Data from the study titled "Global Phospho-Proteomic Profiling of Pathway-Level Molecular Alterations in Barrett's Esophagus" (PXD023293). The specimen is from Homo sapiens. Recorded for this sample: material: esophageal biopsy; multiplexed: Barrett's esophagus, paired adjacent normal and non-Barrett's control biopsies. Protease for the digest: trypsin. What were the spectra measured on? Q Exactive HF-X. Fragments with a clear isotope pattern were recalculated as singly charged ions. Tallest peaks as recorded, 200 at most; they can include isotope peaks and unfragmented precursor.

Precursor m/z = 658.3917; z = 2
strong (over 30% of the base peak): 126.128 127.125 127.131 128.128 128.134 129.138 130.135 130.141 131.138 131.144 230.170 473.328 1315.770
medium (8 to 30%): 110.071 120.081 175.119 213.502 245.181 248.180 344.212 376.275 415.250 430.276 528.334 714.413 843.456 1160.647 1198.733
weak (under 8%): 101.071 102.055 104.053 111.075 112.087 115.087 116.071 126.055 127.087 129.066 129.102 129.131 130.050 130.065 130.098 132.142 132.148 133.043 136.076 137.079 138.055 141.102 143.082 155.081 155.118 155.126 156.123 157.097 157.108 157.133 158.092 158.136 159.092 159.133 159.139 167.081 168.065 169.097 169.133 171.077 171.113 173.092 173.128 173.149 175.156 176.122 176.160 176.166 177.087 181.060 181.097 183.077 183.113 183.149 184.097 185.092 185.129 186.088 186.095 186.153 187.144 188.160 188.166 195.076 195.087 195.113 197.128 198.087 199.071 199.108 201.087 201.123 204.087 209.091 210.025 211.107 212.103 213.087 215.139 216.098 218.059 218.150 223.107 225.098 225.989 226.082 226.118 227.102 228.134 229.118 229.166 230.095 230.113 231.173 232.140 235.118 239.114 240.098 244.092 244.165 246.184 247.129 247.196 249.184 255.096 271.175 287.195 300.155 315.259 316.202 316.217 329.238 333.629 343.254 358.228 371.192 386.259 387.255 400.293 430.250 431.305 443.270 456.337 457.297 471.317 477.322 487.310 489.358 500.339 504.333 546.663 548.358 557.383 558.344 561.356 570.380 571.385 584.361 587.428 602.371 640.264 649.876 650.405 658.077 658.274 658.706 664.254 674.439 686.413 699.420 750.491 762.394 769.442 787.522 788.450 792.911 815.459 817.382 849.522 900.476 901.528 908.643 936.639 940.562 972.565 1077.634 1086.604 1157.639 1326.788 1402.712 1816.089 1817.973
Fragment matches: y1 +K(+229.16) 376.28; y2 +P 473.33; y3 +E 602.37; y4 +W 788.45; y5 +L 901.53; y6 +A 972.57; b1 +(+229.16)-N 344.21; b2 +A 415.25; b3 +L 528.33; b4 +W 714.41; b5 +E 843.46; y3-18 584.36; a1 316.22; a2 387.26; a3 500.34; a4 686.41; a5 815.46; prec-17^2 649.88; prec 1315.77; immonium E 102.06; immonium W 159.09; intact tag 230.17; reporter 126.13; reporter 127.13; reporter 127.13; reporter 128.13; reporter 128.13; reporter 129.13; reporter 129.14; reporter 130.14; reporter 130.14; reporter 131.14; reporter 131.14; reporter 13C 132.14; reporter 13C 132.15; intact tag 13C 231.17
Interpretation: (+229.16)-NALWEPK(+229.16)
Probability correct: 99%
Modified residues: a TMT 6/10/11-plex tag on the N-terminus and a TMT 6/10/11-plex tag on K7
Mass error: -1.0 ppm
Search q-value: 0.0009
Species: Homo sapiens
Residues whose order the peaks leave open: none